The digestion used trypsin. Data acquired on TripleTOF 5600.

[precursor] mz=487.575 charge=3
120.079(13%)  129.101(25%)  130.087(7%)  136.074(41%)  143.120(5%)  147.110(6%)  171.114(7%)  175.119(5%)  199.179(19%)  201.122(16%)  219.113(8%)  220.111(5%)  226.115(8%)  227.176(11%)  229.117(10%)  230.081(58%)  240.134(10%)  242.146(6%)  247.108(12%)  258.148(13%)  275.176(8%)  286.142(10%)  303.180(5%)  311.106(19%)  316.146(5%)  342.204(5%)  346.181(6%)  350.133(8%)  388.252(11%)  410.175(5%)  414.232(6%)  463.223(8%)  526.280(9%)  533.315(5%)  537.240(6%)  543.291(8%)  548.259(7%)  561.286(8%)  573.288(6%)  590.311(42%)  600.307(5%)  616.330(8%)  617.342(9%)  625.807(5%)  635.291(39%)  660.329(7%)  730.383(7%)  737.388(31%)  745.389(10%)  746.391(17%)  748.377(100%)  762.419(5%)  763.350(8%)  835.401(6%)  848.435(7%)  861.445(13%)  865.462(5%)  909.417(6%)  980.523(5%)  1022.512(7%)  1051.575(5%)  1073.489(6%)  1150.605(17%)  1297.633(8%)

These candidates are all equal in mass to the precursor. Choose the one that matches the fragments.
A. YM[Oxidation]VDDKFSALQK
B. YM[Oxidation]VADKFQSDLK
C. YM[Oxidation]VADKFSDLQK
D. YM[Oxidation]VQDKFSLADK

Choice C (YM[Oxidation]VADKFSDLQK).

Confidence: very strong
Assignments: 120.079 is imm(F); 129.101 is y1-H2O+; 130.087 is y1-NH3+; 136.074 is imm(Y); 147.110 is y1+; 247.108 is b2-CH4SO+; 258.148 is y2-NH3+; 275.176 is y2+; 286.142 is VAD internal; 311.106 is b2+; 350.133 is FSD internal; 388.252 is y3+; 410.175 is b3+; 414.232 is VADK internal; 526.280 is y9++; 537.240 is b9++; 573.288 is y5-NH3+; 590.311 is y5+; 737.388 is y6+; 848.435 is y7-NH3+; 865.462 is y7+; 980.523 is y8+; 1150.605 is y10+; 1297.633 is y11+